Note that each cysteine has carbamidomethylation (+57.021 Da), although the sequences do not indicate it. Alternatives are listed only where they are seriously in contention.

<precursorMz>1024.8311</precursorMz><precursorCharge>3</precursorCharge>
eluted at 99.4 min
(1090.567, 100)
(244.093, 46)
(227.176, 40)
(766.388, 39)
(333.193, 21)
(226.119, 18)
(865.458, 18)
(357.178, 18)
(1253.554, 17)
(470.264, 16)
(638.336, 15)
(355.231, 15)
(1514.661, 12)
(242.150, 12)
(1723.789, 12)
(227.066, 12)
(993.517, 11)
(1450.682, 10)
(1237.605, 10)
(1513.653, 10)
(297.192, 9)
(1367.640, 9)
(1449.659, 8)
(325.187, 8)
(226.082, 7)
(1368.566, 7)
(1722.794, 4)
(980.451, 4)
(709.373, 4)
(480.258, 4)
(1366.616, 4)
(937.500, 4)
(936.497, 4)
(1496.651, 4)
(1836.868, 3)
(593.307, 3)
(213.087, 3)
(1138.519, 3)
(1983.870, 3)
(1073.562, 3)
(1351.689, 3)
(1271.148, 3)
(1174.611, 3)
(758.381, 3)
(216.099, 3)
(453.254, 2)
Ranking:
* ILQDPDTTFRFDASDLM[Oxidation]PGAVGAGTFWK, probability 99%
Calculated monoisotopic mass: 3071.4699 Da | Mass error: +0.5 ppm | Intensity explained: 73% | Backbone bonds with an ion: 14 of 27 | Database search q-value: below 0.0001 | Observed mass: 3071.471 Da | Stretches of unproven order: P5-D15, G24-T25, W27-K28
Matched peaks: 213.087: internal DP; 216.099: internal QD-CO; 226.119: internal PGA; 227.176: b2; 242.150: internal LQ; 244.093: internal QD; 325.187: internal PGAV; 333.193: y2; 355.231: b3; 357.178: internal LQD; 470.264: b4; 480.258: y3; 638.336: y5; 709.373: y6; 766.388: y7; 865.458: y8; 936.497: y9; 937.500: y9 iso1; 993.517: y10; 1090.567: y11; 1237.605: y12; 1722.794: b15

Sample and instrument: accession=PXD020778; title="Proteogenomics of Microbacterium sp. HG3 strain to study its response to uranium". The sample is from Microbacterium sp. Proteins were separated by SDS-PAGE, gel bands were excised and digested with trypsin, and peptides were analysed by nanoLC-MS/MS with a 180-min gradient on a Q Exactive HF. The sample: strain: HG3. Protease for the digest: trypsin. The instrument in this experiment was Q Exactive HF.